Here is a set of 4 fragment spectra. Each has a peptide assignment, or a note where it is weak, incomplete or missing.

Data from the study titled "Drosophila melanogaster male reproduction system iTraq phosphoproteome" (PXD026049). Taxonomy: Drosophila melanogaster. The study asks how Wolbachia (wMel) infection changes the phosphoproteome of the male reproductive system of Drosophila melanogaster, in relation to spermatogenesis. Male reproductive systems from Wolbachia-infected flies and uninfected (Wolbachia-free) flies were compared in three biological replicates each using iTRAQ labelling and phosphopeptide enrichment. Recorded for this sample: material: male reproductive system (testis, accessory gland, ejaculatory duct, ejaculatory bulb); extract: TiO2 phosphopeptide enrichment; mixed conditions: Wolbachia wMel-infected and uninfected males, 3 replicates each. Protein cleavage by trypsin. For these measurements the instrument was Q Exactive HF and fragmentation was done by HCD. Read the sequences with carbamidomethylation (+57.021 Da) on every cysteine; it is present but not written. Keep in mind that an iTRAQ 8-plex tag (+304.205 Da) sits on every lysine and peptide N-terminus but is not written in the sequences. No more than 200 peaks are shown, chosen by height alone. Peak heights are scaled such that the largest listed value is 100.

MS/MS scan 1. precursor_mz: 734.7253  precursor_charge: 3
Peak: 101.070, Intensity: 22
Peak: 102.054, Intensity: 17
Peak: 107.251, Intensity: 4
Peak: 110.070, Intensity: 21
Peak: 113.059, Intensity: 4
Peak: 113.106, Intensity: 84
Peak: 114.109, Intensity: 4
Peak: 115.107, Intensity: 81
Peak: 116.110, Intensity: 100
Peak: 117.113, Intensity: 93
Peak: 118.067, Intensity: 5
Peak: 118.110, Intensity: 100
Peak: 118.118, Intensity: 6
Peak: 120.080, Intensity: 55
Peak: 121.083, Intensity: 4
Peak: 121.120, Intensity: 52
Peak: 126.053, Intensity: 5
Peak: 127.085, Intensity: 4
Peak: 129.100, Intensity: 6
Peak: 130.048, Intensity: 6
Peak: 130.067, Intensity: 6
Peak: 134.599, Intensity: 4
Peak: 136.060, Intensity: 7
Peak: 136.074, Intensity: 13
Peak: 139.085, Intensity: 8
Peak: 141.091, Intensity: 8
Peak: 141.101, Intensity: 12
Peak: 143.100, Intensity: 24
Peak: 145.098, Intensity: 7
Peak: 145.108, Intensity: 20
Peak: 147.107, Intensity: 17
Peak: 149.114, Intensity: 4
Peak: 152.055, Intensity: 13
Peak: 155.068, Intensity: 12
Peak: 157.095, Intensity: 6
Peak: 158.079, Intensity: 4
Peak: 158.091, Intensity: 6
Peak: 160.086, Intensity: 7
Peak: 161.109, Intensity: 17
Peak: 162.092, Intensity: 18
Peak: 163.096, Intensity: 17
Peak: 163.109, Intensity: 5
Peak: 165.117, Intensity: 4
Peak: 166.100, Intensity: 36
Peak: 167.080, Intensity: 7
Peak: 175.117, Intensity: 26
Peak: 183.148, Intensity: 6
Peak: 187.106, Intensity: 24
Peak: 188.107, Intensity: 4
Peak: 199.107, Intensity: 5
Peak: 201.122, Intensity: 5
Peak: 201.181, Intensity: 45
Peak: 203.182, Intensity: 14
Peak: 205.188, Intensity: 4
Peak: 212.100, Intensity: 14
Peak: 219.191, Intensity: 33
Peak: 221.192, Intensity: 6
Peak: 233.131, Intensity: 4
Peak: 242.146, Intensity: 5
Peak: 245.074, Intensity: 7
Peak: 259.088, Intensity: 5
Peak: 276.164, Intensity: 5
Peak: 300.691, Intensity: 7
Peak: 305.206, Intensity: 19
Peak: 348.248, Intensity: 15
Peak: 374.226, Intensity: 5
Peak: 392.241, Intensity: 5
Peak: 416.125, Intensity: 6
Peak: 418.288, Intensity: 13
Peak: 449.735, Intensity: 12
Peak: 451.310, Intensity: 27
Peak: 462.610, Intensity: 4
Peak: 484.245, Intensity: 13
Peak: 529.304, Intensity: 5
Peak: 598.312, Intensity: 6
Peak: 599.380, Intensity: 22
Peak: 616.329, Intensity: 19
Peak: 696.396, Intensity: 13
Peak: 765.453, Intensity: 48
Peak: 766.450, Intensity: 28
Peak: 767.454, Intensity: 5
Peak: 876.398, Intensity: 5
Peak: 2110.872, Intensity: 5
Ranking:
* SHSPNASLQLPS[Phospho]PIITR, probability 85%
* SHSPNAS[Phospho]LQLPSPIITR, probability 15%
The peaks do not settle the modification site.
Chemical formula: C86[13C]7H157N27[15N]O31P | Matched intensity: 53% | Protein: Cold shock domain-containing protein CG9705 (CG9705, Q9VVA0) | Location: 22-38 | Species: Drosophila melanogaster | Termini: one end was not made by the enzyme
Peak assignments (first sequence): imm. Q (101.070), imm. H (110.070), reporter (113.106), reporter (114.109), reporter (115.107), reporter (116.110), reporter (117.113), reporter (118.110), reporter (118.118), reporter (121.120), y1-NH3 (158.091), y1 (175.117), y2 (276.164), b1 (392.241), b6^2 (449.735), b7-H2O^2 (484.245), y5 (599.380), b3 (616.329), y13-H3PO4^2 (696.396), y7-H3PO4 (765.453), y7-H3PO4 isotope (766.450), y7-H3PO4 2nd isotope (767.454)

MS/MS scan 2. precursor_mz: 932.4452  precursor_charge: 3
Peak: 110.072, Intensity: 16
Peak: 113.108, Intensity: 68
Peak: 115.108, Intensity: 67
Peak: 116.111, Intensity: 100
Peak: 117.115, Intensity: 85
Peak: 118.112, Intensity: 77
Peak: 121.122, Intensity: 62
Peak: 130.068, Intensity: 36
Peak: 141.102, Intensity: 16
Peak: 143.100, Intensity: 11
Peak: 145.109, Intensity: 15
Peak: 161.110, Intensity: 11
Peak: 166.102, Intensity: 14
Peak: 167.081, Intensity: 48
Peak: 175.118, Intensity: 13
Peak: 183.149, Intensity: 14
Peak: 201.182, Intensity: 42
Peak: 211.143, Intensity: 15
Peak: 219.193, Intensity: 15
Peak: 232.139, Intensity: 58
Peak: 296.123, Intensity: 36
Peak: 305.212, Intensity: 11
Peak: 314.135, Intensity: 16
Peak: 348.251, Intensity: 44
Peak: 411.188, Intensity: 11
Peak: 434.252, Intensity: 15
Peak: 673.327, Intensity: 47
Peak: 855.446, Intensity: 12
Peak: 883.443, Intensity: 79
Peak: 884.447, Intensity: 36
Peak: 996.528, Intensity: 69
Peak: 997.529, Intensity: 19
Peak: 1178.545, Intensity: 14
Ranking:
* ESFSGAIPS[Phospho]EPLPPAGNSPGATN[Deamidated]GR, probability 85%
* another sequence or form, probability 15%
Chemical formula: C110[13C]7H184N32[15N]O44P | Matched intensity: 72% | Protein: Nuclear pore complex protein Nup98-Nup96 (Nup98-96, Q9VCH5) | Location: 730-754 | Species: Drosophila melanogaster
Peak assignments: reporter (113.108), reporter (115.108), reporter (116.111), reporter (117.115), reporter (118.112), reporter (121.122), y1 (175.118), int. IP-CO (183.149), int. IP (211.143), y2 (232.139), cleaved tag (305.212), b1 (434.252), y7 (673.327), a6 (855.446), b6 (883.443), b6 isotope (884.447), b7 (996.528), b7 isotope (997.529), y13-H2O (1178.545)

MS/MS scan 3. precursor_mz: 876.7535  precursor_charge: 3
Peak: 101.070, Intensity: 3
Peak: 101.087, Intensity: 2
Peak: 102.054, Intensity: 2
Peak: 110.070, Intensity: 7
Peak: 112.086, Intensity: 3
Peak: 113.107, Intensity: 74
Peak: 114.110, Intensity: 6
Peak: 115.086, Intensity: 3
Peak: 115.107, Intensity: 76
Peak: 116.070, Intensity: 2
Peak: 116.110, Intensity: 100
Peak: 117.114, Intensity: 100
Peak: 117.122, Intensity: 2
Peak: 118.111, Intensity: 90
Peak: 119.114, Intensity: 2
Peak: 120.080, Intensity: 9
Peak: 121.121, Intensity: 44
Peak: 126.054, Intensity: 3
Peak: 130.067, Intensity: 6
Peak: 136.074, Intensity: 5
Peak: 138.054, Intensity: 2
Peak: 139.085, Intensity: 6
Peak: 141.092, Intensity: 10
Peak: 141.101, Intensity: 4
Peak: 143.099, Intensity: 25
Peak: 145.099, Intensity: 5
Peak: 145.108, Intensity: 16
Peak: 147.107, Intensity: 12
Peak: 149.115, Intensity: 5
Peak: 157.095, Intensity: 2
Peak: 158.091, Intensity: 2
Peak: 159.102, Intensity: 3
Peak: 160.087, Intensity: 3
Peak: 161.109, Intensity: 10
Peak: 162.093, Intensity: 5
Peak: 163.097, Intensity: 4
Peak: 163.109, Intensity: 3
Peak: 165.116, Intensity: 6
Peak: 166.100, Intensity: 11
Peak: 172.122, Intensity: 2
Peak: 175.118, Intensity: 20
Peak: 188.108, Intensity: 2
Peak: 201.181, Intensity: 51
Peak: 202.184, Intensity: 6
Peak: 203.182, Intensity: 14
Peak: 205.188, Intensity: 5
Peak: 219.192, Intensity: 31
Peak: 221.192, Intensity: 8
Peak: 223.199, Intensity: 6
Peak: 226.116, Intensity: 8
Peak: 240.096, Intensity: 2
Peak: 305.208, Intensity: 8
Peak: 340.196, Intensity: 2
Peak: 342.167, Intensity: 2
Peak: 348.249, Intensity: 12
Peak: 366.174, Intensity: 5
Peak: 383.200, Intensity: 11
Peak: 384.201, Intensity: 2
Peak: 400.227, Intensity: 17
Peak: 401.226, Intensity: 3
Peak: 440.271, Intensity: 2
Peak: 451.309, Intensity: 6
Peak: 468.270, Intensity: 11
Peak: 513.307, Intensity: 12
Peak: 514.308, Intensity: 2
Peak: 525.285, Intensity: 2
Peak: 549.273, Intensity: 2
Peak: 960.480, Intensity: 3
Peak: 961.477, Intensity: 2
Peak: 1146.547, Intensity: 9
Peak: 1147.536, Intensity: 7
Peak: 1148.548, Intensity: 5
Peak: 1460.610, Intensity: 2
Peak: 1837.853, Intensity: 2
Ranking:
* YGNKES[Phospho]N[Deamidated]GEFGNELPQR, probability 75%
* YGNKES[Phospho]NGEFGNELPQR with an M+1 precursor, probability 10%
* another sequence or form, probability 15%
A deamidated peptide is hard to tell from a heavier isotope of the unmodified one.
Peak assignments (first sequence): imm. Q (101.070), imm. E (102.054), imm. R-NH3 (112.086), reporter (113.107), reporter (114.110), reporter (115.107), reporter (116.110), reporter (117.114), reporter (117.122), reporter (118.111), reporter (119.114), reporter (121.121), imm. Y (136.074), y1-NH3 (158.091), y1 (175.118), cleaved tag (305.208), y3-NH3 (383.200), y3-NH3 isotope (384.201), y3 (400.227), a1 (440.271), b1 (468.270), y4 (513.307), y4 isotope (514.308), y8 (960.480), y8 isotope (961.477), y10 (1146.547)

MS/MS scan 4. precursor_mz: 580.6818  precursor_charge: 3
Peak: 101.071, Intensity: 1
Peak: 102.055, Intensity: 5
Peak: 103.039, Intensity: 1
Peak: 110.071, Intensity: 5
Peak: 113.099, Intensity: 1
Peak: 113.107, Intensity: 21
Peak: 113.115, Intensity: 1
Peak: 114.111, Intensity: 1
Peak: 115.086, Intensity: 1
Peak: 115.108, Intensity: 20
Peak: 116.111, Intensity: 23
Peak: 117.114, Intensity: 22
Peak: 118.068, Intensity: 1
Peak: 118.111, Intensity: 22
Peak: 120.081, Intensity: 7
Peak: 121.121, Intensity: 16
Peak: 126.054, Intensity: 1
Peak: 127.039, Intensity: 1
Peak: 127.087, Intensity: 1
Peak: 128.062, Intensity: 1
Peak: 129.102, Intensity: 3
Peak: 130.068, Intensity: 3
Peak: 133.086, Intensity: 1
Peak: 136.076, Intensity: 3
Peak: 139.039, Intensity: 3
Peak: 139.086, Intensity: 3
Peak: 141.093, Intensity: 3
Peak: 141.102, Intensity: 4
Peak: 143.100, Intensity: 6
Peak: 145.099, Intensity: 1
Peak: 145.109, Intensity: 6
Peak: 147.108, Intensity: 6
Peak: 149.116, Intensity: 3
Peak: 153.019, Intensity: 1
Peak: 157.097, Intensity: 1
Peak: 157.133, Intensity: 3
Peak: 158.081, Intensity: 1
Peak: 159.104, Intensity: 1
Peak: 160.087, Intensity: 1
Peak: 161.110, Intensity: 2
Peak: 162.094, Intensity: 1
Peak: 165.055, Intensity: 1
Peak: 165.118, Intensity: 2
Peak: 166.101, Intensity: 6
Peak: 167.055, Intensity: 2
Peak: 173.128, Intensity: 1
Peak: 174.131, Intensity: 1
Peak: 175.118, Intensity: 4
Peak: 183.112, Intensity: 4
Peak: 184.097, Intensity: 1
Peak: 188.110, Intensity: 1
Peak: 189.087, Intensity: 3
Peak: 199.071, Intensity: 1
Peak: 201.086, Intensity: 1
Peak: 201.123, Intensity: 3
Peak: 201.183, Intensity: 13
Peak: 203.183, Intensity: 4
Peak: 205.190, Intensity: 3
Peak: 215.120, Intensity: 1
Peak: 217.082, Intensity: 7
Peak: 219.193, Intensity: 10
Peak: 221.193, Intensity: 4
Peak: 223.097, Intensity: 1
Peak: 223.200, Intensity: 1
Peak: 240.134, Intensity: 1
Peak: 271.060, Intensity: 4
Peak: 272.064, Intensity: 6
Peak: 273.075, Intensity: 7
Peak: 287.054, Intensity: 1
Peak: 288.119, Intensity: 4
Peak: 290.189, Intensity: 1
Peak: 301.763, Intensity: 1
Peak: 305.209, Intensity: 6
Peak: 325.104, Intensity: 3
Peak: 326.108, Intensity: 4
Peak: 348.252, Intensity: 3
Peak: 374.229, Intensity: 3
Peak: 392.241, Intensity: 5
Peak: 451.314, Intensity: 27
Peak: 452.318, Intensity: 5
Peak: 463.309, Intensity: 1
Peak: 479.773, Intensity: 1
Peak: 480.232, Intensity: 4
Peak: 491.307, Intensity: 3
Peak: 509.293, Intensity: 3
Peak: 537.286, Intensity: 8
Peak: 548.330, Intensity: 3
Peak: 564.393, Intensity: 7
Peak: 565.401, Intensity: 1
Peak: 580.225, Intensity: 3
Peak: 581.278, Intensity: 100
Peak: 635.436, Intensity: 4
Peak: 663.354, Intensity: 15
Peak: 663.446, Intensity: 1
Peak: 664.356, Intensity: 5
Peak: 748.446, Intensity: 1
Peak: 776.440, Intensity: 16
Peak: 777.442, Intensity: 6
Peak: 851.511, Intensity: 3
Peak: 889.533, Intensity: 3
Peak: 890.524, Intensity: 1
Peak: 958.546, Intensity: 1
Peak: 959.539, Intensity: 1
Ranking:
* SVGN[Deamidated]LISEAIK, probability 99%
Chemical formula: C63[13C]14H134N18[15N]2O24 | Matched intensity: 45% | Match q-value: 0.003 | Protein: 60 kDa heat shock protein homolog 2, mitochondrial (Hsp60C, Q9VMN5) | Location: 181-191 | Species: Drosophila melanogaster
Peak assignments: imm. E (102.055), reporter (113.107), reporter (113.115), reporter (114.111), reporter (115.108), reporter (116.111), reporter (117.114), reporter (118.111), reporter (121.121), cleaved tag (305.209), y4-NH3^2 (374.229), b1 (392.241), y1 (451.314), y1 isotope (452.318), a2 (463.309), b2 (491.307), b3 (548.330), y2 (564.393), y2 isotope (565.401), y3 (635.436), b4 (663.354), b4 isotope (664.356), a5 (748.446), b5 (776.440), b5 isotope (777.442), y5 (851.511), b6 (889.533), b7-H2O (958.546)